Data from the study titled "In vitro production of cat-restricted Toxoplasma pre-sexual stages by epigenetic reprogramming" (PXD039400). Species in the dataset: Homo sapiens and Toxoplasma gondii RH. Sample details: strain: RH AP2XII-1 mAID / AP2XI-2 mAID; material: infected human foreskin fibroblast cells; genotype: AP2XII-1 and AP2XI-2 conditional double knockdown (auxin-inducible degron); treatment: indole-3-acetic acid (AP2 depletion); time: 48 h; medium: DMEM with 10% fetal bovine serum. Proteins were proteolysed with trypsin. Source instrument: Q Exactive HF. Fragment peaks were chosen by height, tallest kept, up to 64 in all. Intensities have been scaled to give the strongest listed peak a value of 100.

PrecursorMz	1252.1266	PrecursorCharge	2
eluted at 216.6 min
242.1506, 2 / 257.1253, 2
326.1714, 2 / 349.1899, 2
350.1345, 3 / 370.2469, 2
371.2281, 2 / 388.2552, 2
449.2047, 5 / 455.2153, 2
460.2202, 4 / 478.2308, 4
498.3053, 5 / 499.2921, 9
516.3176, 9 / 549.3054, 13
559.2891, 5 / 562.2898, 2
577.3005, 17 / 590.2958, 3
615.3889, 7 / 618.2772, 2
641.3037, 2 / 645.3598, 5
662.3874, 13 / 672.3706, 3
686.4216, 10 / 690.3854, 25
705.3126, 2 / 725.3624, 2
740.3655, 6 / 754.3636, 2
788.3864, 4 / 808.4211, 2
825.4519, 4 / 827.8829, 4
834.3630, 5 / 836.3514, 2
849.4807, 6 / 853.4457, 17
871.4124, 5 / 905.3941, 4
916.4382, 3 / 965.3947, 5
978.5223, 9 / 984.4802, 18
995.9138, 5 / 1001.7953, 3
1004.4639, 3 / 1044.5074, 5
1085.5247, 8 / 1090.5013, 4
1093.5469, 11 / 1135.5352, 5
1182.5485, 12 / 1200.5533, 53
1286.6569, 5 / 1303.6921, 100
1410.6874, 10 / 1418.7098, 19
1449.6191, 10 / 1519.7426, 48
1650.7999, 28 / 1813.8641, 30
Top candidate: KGYEVIYMTDPIDEYAVQQLK
Chance of being right: 99%
Next best: n/a
Chemical formula: C114H175N25O36S | Theoretical neutral mass: 2502.2352 Da | Species: Toxoplasma gondii | Residues whose order the peaks leave open: K1-Y3, P11-I12, Q19-K21
Peak labels:
mz,ion
242.1506,int(QL)
257.1253,int(QQ)
326.1714,int(DPI)
349.1899,b3
350.1345,int(GYE)
370.2469,y3-H2O
371.2281,y3-NH3
388.2552,y3
449.2047,int(GYEV)
455.2153,int(PIDE)
460.2202,b4-H2O
478.2308,b4
498.3053,y4-H2O
499.2921,y4-NH3
516.3176,y4
549.3054,a5
559.2891,b5-H2O
577.3005,b5
615.3889,y5
618.2772,int(PIDEY)
662.3874,a6
672.3706,b6-H2O
686.4216,y6
690.3854,b6
754.3636,b13-H2O²⁺
825.4519,a7
827.8829,b14²⁺
849.4807,y7
853.4457,b7
978.5223,y8
984.4802,b8
1085.5247,b9
1093.5469,y9
1182.5485,b10-H2O
1200.5533,b10
1286.6569,y11-NH3
1303.6921,y11
1410.6874,b12
1418.7098,y12
1519.7426,y13
1650.7999,y14
1813.8641,y15